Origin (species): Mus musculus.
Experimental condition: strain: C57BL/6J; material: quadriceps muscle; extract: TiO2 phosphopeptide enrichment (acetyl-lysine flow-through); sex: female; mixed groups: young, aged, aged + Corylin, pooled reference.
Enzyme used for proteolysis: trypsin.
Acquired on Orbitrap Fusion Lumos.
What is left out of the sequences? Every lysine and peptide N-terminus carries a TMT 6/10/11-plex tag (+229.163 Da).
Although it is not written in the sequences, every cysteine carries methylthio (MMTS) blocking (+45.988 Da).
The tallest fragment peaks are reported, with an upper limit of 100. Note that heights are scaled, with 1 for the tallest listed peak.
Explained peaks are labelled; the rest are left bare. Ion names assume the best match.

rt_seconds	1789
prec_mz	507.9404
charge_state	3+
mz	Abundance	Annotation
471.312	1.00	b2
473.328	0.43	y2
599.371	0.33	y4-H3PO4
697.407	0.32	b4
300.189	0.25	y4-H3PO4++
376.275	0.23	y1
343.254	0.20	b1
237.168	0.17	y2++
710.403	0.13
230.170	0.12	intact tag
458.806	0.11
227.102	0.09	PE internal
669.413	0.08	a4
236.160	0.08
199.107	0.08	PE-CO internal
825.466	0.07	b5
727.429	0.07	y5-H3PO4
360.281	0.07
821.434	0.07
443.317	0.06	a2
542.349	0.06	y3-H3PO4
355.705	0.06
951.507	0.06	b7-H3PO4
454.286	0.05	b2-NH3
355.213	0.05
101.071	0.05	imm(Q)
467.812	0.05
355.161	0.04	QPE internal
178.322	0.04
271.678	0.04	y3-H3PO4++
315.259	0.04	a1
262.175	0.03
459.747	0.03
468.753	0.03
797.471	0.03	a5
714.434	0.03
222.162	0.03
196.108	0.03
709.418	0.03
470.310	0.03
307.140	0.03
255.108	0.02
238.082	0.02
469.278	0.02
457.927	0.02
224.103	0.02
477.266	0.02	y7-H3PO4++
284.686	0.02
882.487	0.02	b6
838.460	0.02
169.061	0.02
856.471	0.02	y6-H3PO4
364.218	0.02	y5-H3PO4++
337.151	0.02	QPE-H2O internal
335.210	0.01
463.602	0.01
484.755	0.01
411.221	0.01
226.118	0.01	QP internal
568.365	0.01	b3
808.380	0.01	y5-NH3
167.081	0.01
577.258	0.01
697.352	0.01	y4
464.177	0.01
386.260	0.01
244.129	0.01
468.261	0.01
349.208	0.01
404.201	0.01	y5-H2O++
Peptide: LQPEQGS(ph)PK - 0.99
PTMs: phosphorylation on S7 | Chemical formula: C58[13C]8H111N14[15N]2O22P | Calculated monoisotopic mass: 1520.8006 Da | Mass error: -0.8 ppm | Intensity explained: 77% | Protein: Apoptotic chromatin condensation inducer in the nucleus (Acin1, Q9JIX8) | Residues: 723-731 | Protein's organism: Mus musculus | Neutral mass: 1520.799 Da